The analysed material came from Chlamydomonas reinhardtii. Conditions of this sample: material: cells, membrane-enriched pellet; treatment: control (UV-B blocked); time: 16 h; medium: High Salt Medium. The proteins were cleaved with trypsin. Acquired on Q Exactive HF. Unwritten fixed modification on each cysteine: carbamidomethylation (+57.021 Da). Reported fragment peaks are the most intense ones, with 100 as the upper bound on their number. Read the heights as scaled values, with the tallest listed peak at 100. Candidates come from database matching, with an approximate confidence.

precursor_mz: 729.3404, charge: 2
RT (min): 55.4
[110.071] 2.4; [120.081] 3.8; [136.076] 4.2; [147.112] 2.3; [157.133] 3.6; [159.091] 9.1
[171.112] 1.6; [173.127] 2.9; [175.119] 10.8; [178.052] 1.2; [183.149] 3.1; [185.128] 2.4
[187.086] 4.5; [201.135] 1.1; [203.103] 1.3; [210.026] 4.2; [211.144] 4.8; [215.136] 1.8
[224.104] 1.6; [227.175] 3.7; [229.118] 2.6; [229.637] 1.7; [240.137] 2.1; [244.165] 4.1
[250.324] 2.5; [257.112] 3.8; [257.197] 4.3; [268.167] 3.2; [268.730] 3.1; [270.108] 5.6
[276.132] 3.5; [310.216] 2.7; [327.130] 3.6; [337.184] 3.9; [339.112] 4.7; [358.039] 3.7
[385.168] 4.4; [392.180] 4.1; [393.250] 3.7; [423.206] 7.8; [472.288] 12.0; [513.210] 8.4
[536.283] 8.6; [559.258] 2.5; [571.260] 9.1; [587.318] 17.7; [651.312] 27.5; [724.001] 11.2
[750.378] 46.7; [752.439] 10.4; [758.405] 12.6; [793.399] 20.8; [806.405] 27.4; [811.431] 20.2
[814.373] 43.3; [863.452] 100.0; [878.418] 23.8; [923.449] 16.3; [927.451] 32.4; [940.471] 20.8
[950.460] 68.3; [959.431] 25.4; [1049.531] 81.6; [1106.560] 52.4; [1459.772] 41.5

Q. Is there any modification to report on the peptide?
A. Yes, oxidation on M10.

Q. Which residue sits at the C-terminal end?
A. It is arginine (R).

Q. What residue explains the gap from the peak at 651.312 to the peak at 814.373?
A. It works out to 163.061, which fits tyrosine (Y) (residue mass 163.063).

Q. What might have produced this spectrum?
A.
#1 EGTGWLYDIM(+15.99)TR [99%]

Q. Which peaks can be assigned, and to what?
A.
imm. Y: 136.076
imm. W: 159.091
y1: 175.119
b3-H2O: 270.108
b4-H2O: 327.130
y3: 423.206
y4-CH4SO: 472.288
b5-H2O: 513.210
y4: 536.283
y5: 651.312
y6-CH4SO: 750.378
y6: 814.373
y7: 927.451
y9-CH4SO: 1106.560

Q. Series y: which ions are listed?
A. y1, y3, y4, y5, y6 and y7.

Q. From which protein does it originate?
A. NADH dehydrogenase [ubiquinone] flavoprotein 1, mitochondrial (CHLRE_10g422600v5, A8ICJ1), residues 408 to 419; number of other genes with the same peptide: 1.

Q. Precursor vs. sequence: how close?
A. The calculated value is m/z 729.3401, and the resulting error is +0.4 ppm.

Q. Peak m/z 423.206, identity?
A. You are looking at y3 at m/z 423.206, which corresponds to the last 3 residues (MTR), charge 1+.